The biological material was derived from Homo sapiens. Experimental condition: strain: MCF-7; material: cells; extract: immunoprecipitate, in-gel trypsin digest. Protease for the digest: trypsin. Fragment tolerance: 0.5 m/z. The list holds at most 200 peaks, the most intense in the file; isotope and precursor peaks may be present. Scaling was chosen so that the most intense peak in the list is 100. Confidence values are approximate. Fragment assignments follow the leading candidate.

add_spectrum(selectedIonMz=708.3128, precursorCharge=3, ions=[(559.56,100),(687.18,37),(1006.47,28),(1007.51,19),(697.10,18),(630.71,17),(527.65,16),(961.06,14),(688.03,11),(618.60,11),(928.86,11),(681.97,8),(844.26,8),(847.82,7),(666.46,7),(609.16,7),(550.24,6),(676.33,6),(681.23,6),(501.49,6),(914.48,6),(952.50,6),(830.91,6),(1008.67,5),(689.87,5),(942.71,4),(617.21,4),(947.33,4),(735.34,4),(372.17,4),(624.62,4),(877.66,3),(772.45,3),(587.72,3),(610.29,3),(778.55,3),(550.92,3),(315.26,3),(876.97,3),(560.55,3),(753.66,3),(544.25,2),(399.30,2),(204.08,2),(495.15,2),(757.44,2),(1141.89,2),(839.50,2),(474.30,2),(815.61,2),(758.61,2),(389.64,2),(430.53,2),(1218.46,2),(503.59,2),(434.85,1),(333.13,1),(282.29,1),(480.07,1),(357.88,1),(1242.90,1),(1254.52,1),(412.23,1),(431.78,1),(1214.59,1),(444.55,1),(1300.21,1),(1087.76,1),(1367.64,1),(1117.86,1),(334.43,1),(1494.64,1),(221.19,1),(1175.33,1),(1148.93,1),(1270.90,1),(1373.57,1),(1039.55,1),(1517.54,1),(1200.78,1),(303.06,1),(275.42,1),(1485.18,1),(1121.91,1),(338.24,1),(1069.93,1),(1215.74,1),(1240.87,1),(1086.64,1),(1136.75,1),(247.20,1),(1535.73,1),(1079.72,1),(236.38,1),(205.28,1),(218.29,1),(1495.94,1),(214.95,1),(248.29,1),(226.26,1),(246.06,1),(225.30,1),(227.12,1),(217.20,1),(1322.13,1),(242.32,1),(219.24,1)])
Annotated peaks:
ion	m/z
y_10 2+	559.56
b_8	1006.47
b_8 13C	1007.51
y_16 3+	630.71
b_5	618.60
b_14 2+	847.82
y_11 2+	617.21
b_3	372.17
b_6	778.55
y_13 2+	753.66
Leading candidate: AYHM[Oxidation]VC[Carbamidomethyl]LDPDM[Oxidation]EKAPEGK
Probability: 0.99
Other contenders: none
Modifications: oxidation on M4, carbamidomethylation on C6 and oxidation on M11; Backbone bonds with an ion: 7 of 17; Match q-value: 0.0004; Protein match: Chromodomain-helicase-DNA-binding protein 4 (CHD4, Q14839); Position in protein: 391-408; Organism: Homo sapiens; Order taken from the database: A1-Y2, M4-V5, P9-A14, P15-K18